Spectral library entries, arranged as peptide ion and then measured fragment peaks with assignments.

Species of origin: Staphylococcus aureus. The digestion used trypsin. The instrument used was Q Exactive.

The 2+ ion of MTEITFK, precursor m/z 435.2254
120.081:9% imm F
129.102:8% y1-H2O
130.086:5% y1-NH3
147.112:10% y1
160.079:32%
175.118:3%
203.102:4% int TE-CO
205.100:19% a2
213.086:4% int TE-H2O
215.084:8% b2-H2O
215.139:5% int IT
221.128:5%
231.097:12% int TE
233.094:9% b2
276.170:3% y2-H2O
294.180:30% y2
326.170:11% int TEI-H2O
344.127:4% b3-H2O
344.180:9% int TEI
360.699:3% y6-H2O++
383.697:3%
395.228:36% y3
409.207:3%
418.699:4%
427.217:6%
445.226:8% int TEIT
461.201:3%
490.301:3% y4-H2O
508.267:5%
508.312:26% y4
552.312:4%
609.334:15%
619.344:12% y5-H2O
637.354:49% y5
666.334:6%
672.403:3%
720.389:7% y6-H2O
738.401:100% y6
743.439:58%
748.386:14%
How sure: 99%